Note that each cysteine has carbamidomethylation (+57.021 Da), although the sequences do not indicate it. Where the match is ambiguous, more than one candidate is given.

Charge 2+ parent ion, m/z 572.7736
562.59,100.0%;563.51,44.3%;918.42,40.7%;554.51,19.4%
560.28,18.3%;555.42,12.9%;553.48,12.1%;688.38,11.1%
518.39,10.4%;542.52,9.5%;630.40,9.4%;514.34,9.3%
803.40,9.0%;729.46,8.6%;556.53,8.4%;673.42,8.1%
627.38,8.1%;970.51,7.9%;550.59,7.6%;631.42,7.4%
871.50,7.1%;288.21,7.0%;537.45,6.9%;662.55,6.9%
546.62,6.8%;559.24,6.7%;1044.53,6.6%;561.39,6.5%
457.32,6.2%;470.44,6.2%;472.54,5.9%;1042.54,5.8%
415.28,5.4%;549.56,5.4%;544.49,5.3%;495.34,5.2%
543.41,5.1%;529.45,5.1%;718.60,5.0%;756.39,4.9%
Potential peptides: {"[+42.0106]-LADDGLDDLR": "85%"}
Molecular formula: C47H77N13O20; Mass error: -7.1 ppm; Share of listed intensity explained: 24%; Bond coverage: 8 of 9; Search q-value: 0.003; Measured neutral mass: 1143.533 Da; Residues the ladder does not order: none
Assigned peaks:
y2+: 288.21
b4+: 457.32
y9++: 495.34
b5+: 514.34
y4+: 518.39
b6+: 627.38
y6+: 688.38
y7+: 803.40
y8+: 918.42
b9+: 970.51

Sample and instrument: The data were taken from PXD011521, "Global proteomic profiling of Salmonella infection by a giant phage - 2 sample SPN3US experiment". Enzyme: trypsin. For these measurements the instrument was LTQ Orbitrap Velos. Fragment tolerance: 0.5 m/z.